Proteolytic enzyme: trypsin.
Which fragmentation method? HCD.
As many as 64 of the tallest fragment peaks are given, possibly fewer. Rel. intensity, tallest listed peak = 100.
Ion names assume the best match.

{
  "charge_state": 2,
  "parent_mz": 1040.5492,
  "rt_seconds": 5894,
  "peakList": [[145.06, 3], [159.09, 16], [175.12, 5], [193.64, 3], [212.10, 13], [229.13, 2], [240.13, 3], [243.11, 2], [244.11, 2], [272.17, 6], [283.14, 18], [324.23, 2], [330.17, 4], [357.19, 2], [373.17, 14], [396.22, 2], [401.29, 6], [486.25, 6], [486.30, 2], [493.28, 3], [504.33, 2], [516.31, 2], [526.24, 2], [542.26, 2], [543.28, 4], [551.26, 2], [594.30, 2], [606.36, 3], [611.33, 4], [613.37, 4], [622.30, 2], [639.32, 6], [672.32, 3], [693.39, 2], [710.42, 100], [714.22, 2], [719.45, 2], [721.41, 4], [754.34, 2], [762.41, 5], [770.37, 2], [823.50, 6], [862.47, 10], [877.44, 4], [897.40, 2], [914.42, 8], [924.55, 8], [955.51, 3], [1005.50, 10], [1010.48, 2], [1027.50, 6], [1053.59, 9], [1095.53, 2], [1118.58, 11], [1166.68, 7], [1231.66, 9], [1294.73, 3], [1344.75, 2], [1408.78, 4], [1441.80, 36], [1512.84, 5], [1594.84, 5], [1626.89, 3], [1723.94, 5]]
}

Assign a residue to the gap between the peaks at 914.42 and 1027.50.
The spacing of 113.08 matches leucine or isoleucine (L/I), whose residue mass is 113.08.

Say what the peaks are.
145.06,b1
175.12,y1
240.13,b2-H2O
243.11,internal NQ
373.17,b3
401.29,y3
486.25,b4
516.31,y4
543.28,b5
613.37,y5
672.32,b6
693.39,y6-NH3
710.42,y6
823.50,y7
897.40,b8-NH3
914.42,b8
924.55,y8
1010.48,b9-NH3
1027.50,b9
1053.59,y9
1166.68,y10
1294.73,y11
1408.78,y12
1594.84,y14

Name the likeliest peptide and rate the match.
[+43.0058]-TLDLGENQLETLPPDLLR (confidence 99%)

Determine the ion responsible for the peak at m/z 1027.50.
The peak at m/z 1027.50 belongs to b9, i.e. the first 9 residues (TLDLGENQL), charge 1+.